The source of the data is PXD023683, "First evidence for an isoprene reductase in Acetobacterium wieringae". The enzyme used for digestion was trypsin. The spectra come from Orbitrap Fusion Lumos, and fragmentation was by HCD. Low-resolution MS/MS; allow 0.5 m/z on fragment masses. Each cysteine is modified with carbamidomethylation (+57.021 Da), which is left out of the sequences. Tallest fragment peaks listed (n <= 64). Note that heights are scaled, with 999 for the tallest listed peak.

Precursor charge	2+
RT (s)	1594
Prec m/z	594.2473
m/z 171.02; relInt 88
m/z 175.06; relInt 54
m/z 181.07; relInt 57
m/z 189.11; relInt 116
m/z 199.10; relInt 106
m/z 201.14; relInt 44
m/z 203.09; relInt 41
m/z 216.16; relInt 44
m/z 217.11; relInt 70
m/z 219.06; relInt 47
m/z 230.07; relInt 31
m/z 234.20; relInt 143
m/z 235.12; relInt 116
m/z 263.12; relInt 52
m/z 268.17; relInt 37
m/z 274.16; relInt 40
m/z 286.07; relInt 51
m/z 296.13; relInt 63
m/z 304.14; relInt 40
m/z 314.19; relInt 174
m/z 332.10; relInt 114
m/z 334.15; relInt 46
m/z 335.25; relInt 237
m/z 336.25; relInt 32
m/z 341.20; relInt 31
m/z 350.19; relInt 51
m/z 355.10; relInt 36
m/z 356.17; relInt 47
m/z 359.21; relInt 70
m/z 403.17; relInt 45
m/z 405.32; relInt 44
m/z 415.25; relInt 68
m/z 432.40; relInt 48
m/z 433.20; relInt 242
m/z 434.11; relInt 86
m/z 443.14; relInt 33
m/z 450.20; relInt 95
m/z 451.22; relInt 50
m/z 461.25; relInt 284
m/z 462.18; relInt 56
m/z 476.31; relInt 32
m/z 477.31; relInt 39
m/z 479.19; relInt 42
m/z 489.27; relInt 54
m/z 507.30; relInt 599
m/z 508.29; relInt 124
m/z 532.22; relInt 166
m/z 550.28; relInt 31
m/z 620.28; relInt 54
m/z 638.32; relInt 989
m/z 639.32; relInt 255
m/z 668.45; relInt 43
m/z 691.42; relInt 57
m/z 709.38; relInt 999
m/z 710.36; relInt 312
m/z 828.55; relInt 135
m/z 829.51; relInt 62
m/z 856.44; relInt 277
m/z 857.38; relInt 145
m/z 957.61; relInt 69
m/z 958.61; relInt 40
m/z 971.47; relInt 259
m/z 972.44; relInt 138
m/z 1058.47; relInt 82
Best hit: ESDFAMGDTSK [99%]
Modifications: none; Monoisotopic mass: 1186.4812 Da; Precursor error: -1.0 ppm; Matched intensity: 78%; Backbone bonds with an ion: 9 of 10; Measured neutral mass: 1186.480 Da
Fragment ions: a2 = 189.11; b2-H2O = 199.10; y2-H2O = 216.16; b2 = 217.11; y2 = 234.20; a3 = 304.14; b3-H2O = 314.19; b3 = 332.10; y3 = 335.25; y4-NH3 = 433.20; y4-NH3 iso1 = 434.11; y4 = 450.20; b4-H2O = 461.25; b4 = 479.19; y5-H2O = 489.27; y5 = 507.30; y5 iso1 = 508.29; b5-H2O = 532.22; b5 = 550.28; y6-H2O = 620.28; y6 = 638.32; y6 iso1 = 639.32; y7-H2O = 691.42; y7 = 709.38; y7 iso1 = 710.36; y8 = 856.44; y8 iso1 = 857.38; y9 = 971.47; y9 iso1 = 972.44; y10 = 1058.47